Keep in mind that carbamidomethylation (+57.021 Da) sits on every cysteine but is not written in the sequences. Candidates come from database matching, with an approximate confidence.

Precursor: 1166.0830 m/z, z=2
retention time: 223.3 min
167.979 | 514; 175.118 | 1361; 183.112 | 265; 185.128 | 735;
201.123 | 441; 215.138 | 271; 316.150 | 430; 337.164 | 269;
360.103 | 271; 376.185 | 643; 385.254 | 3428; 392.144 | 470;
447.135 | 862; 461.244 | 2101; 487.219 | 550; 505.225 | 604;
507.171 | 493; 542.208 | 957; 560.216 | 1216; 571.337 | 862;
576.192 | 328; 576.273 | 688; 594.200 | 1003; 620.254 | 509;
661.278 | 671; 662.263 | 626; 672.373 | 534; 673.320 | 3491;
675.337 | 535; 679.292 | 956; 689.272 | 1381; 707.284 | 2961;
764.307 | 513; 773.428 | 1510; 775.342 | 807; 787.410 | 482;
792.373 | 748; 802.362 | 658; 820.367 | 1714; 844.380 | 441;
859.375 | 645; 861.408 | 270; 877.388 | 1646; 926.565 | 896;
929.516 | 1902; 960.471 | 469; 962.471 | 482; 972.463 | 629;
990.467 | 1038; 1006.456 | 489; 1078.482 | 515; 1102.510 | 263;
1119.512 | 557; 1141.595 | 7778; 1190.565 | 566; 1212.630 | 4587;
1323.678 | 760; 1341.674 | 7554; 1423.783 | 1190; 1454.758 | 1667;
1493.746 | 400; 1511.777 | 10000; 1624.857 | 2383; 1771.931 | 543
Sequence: LSDEDFIGIEAPDGVTTWPIR 0.90
Matched intensity: 75%; Bonds covered: 15 of 20; Measured neutral mass: 2330.151 Da
Annotation:
ion	m/z
y1	175.118
y3	385.254
y4	571.337
y5	672.373
y6	773.428
y8	929.516
y10	1141.595
y11	1212.630
y12	1341.674
y13	1454.758
y14	1511.777
y15	1624.857
y16	1771.931
b2	201.123
b3	316.150
b5	560.216
b6	707.284
b7	820.367
b8	877.388
b9	990.467
b10	1119.512
b2-H2O	183.112
b5-H2O	542.208
b6-H2O	689.272
b7-H2O	802.362
b8-H2O	859.375
b9-H2O	972.463
a6	679.292
a7	792.373
internal DED	360.103
internal DFI	376.185
internal EDF	392.144
internal SDED	447.135
internal EDFI	505.225
internal DEDF	507.171

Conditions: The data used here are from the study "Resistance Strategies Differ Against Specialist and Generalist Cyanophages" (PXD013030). Experimental condition: organism: Synechococcus; treatment: cyanophage infection. Proteolytic enzyme: trypsin. Tandem mass spectra were obtained on Q Exactive by means of HCD fragmentation.